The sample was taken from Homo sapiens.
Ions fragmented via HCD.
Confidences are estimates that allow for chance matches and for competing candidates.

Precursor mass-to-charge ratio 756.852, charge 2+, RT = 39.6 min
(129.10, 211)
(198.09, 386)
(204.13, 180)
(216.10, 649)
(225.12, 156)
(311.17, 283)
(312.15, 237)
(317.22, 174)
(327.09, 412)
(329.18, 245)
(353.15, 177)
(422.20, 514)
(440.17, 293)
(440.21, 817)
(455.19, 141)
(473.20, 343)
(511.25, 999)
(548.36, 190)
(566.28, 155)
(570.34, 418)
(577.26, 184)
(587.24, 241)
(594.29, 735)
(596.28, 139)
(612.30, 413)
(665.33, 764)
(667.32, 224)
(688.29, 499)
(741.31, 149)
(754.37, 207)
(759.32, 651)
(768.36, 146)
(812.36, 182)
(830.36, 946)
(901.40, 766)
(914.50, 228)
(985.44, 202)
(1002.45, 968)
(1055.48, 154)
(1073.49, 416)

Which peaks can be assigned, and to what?
y4 473.20 | y5 587.24 | y6 688.29 | y7 759.32 | y8 830.36 | y9 901.40 | y10 1002.45 | y11 1073.49 | b2 225.12 | b3 312.15 | b4 440.21 | b5 511.25 | b6 612.30 | b8 754.37 | y4-H2O 455.19 | y7-H2O 741.31 | y8-H2O 812.36 | y11-H2O 1055.48 | b4-H2O 422.20 | b6-H2O 594.29 | b7-H2O 665.33 | int SQ-H2O 198.09 | int SQ 216.10 | int LSQ-H2O 311.17 | int LSQ 329.18

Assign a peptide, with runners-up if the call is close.
[-17.0265]-QLSQATAAATNHTTD
Confidence in the match: confident, 99%

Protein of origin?
Lysine--tRNA ligase (KARS1, Q15046), residues 47 to 61.

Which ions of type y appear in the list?
y4, y5, y6, y7, y8, y9, y10 and y11.

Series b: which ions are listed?
b2, b3, b4, b5, b6 and b8.